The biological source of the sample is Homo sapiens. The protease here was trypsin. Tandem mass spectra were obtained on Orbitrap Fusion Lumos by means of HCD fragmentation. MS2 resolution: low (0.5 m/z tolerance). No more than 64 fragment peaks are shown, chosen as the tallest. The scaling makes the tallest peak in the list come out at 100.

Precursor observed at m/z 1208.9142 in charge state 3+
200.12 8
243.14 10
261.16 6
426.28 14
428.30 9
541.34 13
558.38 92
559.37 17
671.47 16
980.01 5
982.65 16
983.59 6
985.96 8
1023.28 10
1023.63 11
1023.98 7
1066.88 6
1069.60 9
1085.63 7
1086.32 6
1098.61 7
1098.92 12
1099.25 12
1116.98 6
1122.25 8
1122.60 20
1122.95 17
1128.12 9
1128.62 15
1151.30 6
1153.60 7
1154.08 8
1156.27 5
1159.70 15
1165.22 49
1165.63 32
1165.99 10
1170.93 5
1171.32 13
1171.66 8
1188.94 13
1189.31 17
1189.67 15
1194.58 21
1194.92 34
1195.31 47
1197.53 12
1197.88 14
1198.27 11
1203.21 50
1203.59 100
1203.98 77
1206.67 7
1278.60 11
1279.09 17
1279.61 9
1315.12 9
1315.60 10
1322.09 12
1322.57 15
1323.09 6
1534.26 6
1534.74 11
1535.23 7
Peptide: no reliable match